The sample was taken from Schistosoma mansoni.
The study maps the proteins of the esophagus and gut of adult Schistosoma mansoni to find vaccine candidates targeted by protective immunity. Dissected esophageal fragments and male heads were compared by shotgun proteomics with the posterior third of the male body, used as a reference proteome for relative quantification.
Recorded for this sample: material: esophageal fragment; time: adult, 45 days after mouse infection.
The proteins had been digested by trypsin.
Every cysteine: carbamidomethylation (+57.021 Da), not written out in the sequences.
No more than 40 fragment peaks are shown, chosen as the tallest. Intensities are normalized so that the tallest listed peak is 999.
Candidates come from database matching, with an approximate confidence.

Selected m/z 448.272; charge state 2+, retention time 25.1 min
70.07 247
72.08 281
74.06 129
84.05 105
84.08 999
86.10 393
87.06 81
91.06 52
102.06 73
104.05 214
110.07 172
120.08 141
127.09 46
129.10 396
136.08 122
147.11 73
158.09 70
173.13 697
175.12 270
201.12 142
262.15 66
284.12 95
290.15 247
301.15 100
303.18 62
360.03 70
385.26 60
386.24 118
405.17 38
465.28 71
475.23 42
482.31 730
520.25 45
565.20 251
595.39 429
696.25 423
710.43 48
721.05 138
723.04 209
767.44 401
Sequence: KGDIPPIR (confidence 99%)
Modified residues: none; Chemical formula: C40H70N12O11; Theoretical neutral mass: 894.5287 Da; Share of listed intensity explained: 47%; Backbone bonds with an ion: 6 of 7; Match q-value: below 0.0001; Precursor neutral mass: 894.529 Da; Order not shown by the fragments: P6-I7
Annotation: 175.12 -> y1 +R, 385.26 -> y3 +PI, 482.31 -> y4 +P, 595.39 -> y5 +I, 710.43 -> y6 +D, 767.44 -> y7 +G, 301.15 -> b3 +KGD, 158.09 -> y1-17, 465.28 -> y4-17, 284.12 -> b3-17, 70.07 -> P immonium, 84.08 -> K-17 immonium, 86.10 -> L/I immonium